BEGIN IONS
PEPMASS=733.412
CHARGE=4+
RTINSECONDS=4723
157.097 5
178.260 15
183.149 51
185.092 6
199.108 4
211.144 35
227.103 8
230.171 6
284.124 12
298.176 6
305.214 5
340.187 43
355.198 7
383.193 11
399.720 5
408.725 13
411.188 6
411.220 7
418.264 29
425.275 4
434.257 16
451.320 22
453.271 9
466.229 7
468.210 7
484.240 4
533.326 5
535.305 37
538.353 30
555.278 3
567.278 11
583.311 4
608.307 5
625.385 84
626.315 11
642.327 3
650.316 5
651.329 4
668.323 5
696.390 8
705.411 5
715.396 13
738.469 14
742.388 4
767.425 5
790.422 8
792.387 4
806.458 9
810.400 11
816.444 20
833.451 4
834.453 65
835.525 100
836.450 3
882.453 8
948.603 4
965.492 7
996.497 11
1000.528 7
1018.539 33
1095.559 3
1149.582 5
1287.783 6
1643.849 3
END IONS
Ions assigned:
451.320: y1
538.353: y2
625.385: y3
738.469: y4
835.525: y5
418.264: y5(2+)
948.603: y6
1287.783: y9
434.257: b1
535.305: b2
834.453: b5
1018.539: b7
1643.849: b14
715.396: b4-18
816.444: b5-18
1000.528: b7-18
806.458: a5
157.097: int GV
183.149: int PL-28
185.092: int PS
199.108: int TP
211.144: int PL
227.103: int PE
284.124: int PEG
298.176: int PIS
340.187: int PLE
383.193: int TPSP
411.188: int PSPE
453.271: int PLEI
468.210: int PSPEG
484.240: int PTTPS
555.278: int PEGVTA
567.278: int PSPEGV
305.214: cleaved tag
Sequences that fit: {"(+304.21)-ETPTTPSPEGVTAAPLEIPISSK(+304.21)": "99%"}
PTMs: a TMTpro tag on the N-terminus and a TMTpro tag on K23
Calculated monoisotopic mass: 2929.6145 Da
Explained intensity: 79%
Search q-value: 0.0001
Organism: Mus musculus
Residues whose order the peaks leave open: P3-T5, P6-S7, P8-A14, P15-E17

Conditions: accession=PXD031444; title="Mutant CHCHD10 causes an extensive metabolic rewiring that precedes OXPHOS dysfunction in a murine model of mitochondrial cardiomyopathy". The sample under study is from Mus musculus. Sample conditions: material: heart. The sample was digested using trypsin. Setup: Orbitrap Fusion Lumos, HCD.